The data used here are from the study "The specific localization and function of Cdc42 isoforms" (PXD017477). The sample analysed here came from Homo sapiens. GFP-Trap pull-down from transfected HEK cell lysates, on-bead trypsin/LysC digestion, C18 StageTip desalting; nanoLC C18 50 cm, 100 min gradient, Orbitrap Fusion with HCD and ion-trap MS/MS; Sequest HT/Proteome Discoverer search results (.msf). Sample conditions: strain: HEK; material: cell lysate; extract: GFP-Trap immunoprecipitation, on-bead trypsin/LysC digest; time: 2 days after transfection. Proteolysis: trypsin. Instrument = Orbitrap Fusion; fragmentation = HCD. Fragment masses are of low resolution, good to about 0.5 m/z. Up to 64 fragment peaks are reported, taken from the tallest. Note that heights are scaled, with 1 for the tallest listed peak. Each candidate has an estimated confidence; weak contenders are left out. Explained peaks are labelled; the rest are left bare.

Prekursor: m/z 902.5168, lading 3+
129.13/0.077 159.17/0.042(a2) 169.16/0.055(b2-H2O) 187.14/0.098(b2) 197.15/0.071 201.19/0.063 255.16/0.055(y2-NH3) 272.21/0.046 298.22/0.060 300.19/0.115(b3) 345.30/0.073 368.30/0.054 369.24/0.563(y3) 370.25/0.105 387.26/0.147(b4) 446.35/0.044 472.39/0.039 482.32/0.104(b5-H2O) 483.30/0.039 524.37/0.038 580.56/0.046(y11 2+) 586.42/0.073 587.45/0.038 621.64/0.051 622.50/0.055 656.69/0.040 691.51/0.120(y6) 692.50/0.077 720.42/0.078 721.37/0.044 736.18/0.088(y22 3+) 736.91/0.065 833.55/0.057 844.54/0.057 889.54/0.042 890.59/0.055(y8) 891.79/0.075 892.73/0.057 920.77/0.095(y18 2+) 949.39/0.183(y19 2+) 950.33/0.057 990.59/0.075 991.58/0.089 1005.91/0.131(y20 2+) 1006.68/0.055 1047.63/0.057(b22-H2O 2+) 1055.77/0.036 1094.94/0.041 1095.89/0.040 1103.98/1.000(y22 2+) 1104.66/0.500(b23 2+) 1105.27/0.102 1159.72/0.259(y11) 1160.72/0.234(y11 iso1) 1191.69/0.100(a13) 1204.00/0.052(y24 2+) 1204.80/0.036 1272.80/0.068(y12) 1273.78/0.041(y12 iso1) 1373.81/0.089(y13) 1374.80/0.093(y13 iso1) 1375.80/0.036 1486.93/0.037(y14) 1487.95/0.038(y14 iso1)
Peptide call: N(deam)AISLPVIGGPQALTLPTAQAPPKPPR 0.85
Modified residues: deamidation on N1 | Share of listed intensity explained: 68% | Bonds covered: 15 of 26 | Measured neutral mass: 2704.529 Da | Order taken from the database: N1-A2, P6-V7, G10-A13, P17-A19, Q20-A21, P25-R27